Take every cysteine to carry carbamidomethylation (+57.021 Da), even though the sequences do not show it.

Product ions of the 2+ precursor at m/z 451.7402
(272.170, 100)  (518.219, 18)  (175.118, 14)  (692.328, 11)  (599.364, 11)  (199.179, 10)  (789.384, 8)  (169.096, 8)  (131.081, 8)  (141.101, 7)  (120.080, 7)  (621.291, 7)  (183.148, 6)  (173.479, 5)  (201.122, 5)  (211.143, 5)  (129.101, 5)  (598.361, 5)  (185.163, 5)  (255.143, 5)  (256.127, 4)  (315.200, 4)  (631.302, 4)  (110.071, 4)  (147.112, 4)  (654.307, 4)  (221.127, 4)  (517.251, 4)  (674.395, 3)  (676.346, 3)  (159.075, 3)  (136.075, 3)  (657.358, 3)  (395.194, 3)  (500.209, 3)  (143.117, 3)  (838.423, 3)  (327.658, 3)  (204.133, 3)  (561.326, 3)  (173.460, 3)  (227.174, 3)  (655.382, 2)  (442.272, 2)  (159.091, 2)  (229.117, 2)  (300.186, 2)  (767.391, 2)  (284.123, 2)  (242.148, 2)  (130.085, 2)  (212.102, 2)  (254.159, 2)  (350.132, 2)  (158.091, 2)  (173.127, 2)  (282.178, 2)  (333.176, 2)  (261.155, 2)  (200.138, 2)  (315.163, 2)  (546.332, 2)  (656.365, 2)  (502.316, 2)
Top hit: LPASFDPR
ID confidence: firm, 99%
Next best: -
Modifications: none
Chemical formula: C41H63N11O12
Error: +0.1 ppm
Cleavages seen: 5 of 7
Measured neutral mass: 901.466 Da
Order taken from the database: S4-D6
Fragment matches: 120.080 -> Imm-F, 131.081 -> int(AS-CO), 141.101 -> int(PA-CO), 158.091 -> y1-NH3, 159.075 -> int(AS), 169.096 -> int(PA), 175.118 -> y1, 183.148 -> a2, 211.143 -> b2, 254.159 -> y2-H2O, 255.143 -> y2-NH3, 256.127 -> int(PAS), 272.170 -> y2, 282.178 -> b3, 350.132 -> int(SFD), 395.194 -> y7 2+, 518.219 -> int(PASFD), 621.291 -> y5, 631.302 -> b6, 692.328 -> y6, 789.384 -> y7

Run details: The specimen is from Labeo rohita. Experimental condition: material: intestine tissue; treatment: vehicle (PBS injection); time: 48 hours post infection. Cleavage enzyme: trypsin. Run on Orbitrap Fusion, fragmented with HCD.